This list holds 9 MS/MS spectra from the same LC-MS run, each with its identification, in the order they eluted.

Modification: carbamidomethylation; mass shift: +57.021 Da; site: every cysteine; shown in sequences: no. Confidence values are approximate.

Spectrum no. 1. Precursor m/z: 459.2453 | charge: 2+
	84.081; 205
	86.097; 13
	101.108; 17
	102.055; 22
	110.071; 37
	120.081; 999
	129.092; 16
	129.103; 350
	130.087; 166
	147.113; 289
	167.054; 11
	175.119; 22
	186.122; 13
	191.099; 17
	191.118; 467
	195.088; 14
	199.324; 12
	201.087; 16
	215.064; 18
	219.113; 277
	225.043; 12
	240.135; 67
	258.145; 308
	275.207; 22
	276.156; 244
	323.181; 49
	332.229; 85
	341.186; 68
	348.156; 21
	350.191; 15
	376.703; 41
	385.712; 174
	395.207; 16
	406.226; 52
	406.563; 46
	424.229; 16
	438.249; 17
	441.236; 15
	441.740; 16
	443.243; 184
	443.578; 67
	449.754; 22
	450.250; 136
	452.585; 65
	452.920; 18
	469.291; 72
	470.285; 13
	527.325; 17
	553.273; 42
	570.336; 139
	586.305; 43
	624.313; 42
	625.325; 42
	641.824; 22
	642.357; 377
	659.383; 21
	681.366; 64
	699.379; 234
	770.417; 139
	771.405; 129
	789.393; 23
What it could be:
1. FAETHGKK, near certain
Matched peaks: imm. K-17 = 84.08; imm. K = 101.11; imm. E = 102.06; imm. H = 110.07; imm. F = 120.08; y1-18 = 129.10; y1-17 = 130.09; y1 = 147.11; GK internal = 186.12; a2 = 191.12; HG internal = 195.09; AE internal = 201.09; b2 = 219.11; y2 = 275.21; HGK internal = 323.18; y3 = 332.23; y6-18^2 = 341.19; b3 = 348.16; y6^2 = 350.19; y7-18^2 = 376.70; y7^2 = 385.71; THGK internal = 424.23; y4 = 469.29; y5 = 570.34; y6-18 = 681.37; y6 = 699.38; y7 = 770.42

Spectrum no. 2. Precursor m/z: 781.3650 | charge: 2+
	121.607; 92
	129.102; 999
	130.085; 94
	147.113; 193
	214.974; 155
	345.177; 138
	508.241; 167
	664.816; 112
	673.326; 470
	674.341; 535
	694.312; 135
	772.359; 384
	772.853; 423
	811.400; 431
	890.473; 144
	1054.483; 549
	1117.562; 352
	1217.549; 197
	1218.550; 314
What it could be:
1. TDKYNEHGEGNGLK, very likely
Matched peaks: y1-18 = 129.10; y1-17 = 130.09; y1 = 147.11; b3 = 345.18; b4 = 508.24; y12-17^2 = 664.82; y12^2 = 673.33; y7 = 674.34; prec-18^2 = 772.36; prec-17^2 = 772.85; y8 = 811.40; y10 = 1054.48; y11 = 1217.55

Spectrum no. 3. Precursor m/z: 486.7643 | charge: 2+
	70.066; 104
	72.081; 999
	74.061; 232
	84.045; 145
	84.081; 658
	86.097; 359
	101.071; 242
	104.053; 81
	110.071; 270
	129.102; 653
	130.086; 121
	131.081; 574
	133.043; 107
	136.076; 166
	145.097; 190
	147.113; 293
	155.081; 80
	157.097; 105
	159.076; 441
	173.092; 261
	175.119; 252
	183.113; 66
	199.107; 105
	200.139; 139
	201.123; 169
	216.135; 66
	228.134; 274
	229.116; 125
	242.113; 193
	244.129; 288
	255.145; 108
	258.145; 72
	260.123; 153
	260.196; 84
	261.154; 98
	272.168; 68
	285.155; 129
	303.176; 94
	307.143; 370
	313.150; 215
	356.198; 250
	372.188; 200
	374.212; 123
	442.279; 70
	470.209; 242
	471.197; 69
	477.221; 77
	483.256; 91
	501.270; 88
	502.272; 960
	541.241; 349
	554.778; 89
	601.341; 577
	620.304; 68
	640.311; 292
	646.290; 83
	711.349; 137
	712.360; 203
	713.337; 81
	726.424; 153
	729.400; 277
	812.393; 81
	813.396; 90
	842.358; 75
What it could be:
1. SGVQVGAAGAR, near certain
Matched peaks: imm. V = 72.08; imm. Q-17 = 84.05; imm. Q = 101.07; y1 = 175.12; a3 = 216.14; VGA internal = 228.13; b3 = 244.13; GVQ internal = 285.16; y3 = 303.18; b4 = 372.19; y4 = 374.21; y6 = 502.27; y7 = 601.34; y8 = 729.40

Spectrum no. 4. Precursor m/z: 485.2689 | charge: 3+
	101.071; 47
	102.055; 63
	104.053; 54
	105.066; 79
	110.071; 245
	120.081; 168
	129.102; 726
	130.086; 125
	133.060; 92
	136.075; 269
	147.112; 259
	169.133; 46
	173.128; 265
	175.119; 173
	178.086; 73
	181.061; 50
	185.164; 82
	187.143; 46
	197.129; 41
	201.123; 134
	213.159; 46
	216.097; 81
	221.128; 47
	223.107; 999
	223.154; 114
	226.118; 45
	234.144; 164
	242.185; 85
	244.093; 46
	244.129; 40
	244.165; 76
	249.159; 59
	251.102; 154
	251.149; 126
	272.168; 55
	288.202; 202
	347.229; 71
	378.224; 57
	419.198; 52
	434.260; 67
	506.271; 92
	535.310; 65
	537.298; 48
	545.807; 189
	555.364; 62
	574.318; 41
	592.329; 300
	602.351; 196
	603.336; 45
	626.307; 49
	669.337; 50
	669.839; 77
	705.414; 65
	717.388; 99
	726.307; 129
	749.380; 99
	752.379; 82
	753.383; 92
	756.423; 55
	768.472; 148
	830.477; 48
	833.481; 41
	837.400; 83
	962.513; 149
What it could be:
1. SYIKEQIGTSISK, near certain
Matched peaks: imm. Q = 101.07; imm. E = 102.06; y1-18 = 129.10; y1-17 = 130.09; imm. Y = 136.08; y1 = 147.11; SI-28 internal = 173.13; SI internal = 201.12; a2 = 223.11; y2 = 234.14; IK internal = 242.19; b2 = 251.10; y3 = 347.23; y4 = 434.26; y5 = 535.31; y10-17^2 = 537.30; y10^2 = 545.81; y6-18 = 574.32; y6 = 592.33; y11^2 = 602.35; y7 = 705.41; b6 = 749.38; y9 = 962.51

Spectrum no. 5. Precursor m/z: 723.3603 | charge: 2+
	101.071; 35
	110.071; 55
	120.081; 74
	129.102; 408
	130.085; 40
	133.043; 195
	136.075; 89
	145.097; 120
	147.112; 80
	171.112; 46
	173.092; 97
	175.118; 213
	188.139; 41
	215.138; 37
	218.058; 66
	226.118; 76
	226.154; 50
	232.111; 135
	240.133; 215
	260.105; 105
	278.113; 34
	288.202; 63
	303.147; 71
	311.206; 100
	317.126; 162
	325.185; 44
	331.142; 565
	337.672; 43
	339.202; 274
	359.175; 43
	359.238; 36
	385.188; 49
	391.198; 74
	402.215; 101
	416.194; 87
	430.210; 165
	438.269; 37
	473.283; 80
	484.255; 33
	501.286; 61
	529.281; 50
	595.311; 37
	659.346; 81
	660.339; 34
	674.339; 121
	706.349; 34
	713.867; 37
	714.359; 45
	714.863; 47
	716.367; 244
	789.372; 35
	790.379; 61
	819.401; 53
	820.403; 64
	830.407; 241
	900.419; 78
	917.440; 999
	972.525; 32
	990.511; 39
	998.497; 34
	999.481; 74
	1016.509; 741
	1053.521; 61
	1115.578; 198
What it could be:
1. LGCVVSNGGENAIR, near certain
Matched peaks: imm. C(cam) = 133.04; b2 = 171.11; y1 = 175.12; GC internal = 218.06; CV-28 internal = 232.11; CV internal = 260.11; y2 = 288.20; a3 = 303.15; GCV internal = 317.13; b3 = 331.14; CVV internal = 359.18; y3 = 359.24; a4 = 402.22; GCVV internal = 416.19; b4 = 430.21; y4 = 473.28; a5 = 501.29; b5 = 529.28; y6 = 659.35; prec-18^2 = 714.36; prec-18^2+i = 714.86; y7 = 716.37; y8 = 830.41; y9-17 = 900.42; y9 = 917.44; y10-18 = 998.50; y10-17 = 999.48; y10 = 1016.51; y11 = 1115.58

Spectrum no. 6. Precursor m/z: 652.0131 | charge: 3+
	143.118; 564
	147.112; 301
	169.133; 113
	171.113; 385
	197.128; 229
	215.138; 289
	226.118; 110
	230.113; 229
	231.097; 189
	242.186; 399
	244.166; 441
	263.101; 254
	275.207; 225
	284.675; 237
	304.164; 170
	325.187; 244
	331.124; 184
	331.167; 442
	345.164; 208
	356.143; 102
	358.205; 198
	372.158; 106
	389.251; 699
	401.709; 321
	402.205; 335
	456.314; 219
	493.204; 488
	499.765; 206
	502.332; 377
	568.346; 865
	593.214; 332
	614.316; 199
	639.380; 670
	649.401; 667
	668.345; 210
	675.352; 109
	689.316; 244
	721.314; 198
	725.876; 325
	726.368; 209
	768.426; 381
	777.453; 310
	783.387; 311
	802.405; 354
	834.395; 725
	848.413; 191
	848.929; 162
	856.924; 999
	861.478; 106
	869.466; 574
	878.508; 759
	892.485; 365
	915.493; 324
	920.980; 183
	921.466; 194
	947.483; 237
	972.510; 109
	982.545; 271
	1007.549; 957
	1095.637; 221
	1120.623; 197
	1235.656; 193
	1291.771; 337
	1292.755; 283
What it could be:
1. IKFDTNDIETQFINKK, near certain
Matched peaks: y1 = 147.11; b2 = 242.19; y2 = 275.21; DTN internal = 331.12; b3 = 389.25; y4 = 502.33; y15^3 = 614.32; y5 = 649.40; y11^2 = 675.35; y12^2 = 725.88; y6 = 777.45; b13^2 = 783.39; b7 = 834.40; y14-17^2 = 848.41; y14^2 = 856.92; y7-17 = 861.48; y7 = 878.51; y15^2 = 920.98; b8 = 947.48; y8 = 1007.55; y9 = 1120.62; y10 = 1235.66
Probable co-eluting peptide: VAPEEHPVLLTEAPLNPK/3 at m/z 652.03, with b2 = 171.11; y2 = 244.17; y3 = 358.21; y5 = 568.35; y6 = 639.38; y7 = 768.43; y8 = 869.47; b9 = 972.51; y10 = 1095.64

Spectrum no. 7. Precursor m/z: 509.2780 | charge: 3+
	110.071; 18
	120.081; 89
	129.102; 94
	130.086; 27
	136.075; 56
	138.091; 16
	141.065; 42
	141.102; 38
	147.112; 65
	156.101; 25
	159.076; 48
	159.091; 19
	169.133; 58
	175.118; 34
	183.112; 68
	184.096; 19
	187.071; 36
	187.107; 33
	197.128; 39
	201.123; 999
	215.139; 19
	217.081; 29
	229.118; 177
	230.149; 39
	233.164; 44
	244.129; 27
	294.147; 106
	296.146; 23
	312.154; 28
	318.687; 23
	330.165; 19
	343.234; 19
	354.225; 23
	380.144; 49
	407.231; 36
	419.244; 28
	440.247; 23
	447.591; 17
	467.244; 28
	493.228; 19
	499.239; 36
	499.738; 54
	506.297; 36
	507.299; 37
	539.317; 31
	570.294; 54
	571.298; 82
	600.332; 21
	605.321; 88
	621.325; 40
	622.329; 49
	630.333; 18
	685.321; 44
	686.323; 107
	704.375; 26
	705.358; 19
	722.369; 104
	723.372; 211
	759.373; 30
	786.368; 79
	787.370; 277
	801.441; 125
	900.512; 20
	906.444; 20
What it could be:
1. GEPVDKVPVWIMR, very likely
Matched peaks: a2 = 159.08; imm. W = 159.09; y1 = 175.12; b2 = 187.07; y3 = 419.24; y8-17^2 = 506.30; y4 = 605.32; y6 = 801.44; y7 = 900.51

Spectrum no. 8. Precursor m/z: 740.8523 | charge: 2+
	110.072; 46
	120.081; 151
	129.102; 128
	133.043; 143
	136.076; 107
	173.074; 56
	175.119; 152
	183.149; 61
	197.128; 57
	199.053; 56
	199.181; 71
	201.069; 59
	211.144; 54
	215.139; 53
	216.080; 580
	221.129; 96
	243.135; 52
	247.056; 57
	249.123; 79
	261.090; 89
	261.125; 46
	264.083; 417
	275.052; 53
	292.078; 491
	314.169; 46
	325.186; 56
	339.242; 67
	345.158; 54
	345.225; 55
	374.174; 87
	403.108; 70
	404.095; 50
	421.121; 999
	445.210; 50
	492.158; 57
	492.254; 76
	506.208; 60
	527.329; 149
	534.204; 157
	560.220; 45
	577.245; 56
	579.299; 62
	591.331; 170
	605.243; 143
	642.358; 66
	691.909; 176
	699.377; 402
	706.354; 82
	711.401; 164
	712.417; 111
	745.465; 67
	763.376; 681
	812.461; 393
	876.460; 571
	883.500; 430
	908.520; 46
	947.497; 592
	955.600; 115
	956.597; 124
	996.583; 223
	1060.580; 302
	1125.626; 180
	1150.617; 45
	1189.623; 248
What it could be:
1. CMELALGDVM[Oxidation]GIR, near certain
Matched peaks: a1 = 133.04; y1 = 175.12; EL-28 internal = 215.14; EL internal = 243.14; ME internal = 261.09; a2 = 264.08; b2 = 292.08; ELA internal = 314.17; y3 = 345.23; MEL internal = 374.17; b3-18 = 403.11; b3 = 421.12; MELA internal = 445.21; y4 = 492.25; a4 = 506.21; y5-64 = 527.33; b4 = 534.20; a5 = 577.25; y5 = 591.33; b5 = 605.24; y6-64 = 642.36; y7-64 = 699.38; y6 = 706.35; y7 = 763.38; y8-64 = 812.46; y8 = 876.46; y9-64 = 883.50; y9 = 947.50; y10-64 = 996.58; y10 = 1060.58; y11-64 = 1125.63; y11 = 1189.62

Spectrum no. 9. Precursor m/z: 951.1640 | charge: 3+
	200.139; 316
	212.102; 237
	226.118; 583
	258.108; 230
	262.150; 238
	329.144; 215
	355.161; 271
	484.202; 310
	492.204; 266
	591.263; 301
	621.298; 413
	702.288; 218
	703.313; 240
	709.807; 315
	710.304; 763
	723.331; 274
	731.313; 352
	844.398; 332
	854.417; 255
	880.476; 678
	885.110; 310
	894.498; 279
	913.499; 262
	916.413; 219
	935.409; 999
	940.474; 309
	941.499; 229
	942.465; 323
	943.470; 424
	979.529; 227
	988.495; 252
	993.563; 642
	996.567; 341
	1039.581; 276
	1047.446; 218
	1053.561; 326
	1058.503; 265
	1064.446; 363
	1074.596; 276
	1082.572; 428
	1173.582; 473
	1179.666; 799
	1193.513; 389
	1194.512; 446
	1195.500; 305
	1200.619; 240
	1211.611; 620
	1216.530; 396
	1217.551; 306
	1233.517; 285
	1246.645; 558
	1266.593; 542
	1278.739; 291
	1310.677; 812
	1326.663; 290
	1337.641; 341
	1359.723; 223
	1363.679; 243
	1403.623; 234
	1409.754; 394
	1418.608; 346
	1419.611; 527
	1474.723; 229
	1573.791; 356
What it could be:
1. AKPNSAEELLFDEEVSVLFETVKEK, very likely
Matched peaks: b2 = 200.14; y7 = 880.48; b9 = 940.47; y8 = 993.56; b10 = 1053.56; y10 = 1179.67; b11 = 1200.62; y11 = 1278.74; y23^2 = 1326.66

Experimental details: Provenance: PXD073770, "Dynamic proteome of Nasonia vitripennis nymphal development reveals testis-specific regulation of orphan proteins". The sample analysed here came from Nasonia vitripennis. Enzyme used for proteolysis: trypsin. Tandem mass spectra were obtained on Q Exactive HF.